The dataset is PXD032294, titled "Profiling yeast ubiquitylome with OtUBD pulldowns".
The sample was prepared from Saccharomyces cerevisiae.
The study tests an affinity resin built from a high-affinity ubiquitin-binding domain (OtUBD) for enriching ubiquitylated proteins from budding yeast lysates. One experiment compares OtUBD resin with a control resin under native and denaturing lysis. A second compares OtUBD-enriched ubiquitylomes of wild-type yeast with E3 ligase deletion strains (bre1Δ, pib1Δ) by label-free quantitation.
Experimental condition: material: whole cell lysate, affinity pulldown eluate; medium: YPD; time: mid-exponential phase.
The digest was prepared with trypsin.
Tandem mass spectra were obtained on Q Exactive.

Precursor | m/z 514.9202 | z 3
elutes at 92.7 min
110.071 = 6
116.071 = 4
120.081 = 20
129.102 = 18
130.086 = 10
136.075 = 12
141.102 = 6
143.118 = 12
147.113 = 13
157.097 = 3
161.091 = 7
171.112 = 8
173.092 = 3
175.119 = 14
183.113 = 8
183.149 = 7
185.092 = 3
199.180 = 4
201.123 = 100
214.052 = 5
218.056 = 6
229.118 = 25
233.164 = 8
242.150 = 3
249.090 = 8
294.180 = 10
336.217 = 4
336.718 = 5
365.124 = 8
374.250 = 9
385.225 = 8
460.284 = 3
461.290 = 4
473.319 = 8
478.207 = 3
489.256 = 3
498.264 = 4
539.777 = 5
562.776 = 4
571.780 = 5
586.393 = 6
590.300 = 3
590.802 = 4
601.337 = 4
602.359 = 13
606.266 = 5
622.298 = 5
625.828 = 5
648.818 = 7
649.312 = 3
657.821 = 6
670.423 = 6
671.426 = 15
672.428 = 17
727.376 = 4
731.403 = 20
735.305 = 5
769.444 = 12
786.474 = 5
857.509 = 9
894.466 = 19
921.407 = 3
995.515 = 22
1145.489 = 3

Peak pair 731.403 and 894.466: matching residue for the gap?
Peak-to-peak difference 163.063; matches tyrosine (Y), residue mass 163.063.

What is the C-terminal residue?
R = arginine.

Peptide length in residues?
13 residues in total.

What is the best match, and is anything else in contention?
DLATM[+15.9949]TYEEVAKR
Conf.: near certain
Alternative assignments: none

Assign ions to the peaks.
136.08 imm(Y) | 143.12 VA-CO internal | 171.11 VA internal | 173.09 AT internal | 175.12 y1 | 201.12 a2 | 229.12 b2 | 249.09 TM[+15.9949] internal | 374.25 y3 | 473.32 y4 | 489.26 y8-H2O(2+) | 498.26 y8(2+) | 539.78 y9-CH4SO(2+) | 562.78 y9-H2O(2+) | 571.78 y9(2+) | 590.30 y10-CH4SO(2+) | 590.80 y10-CH4SO(2+) 13C | 602.36 y5 | 622.30 y10(2+) | 648.82 y11-H2O(2+) | 649.31 y11-NH3(2+) | 657.82 y11(2+) | 731.40 y6 | 894.47 y7 | 995.52 y8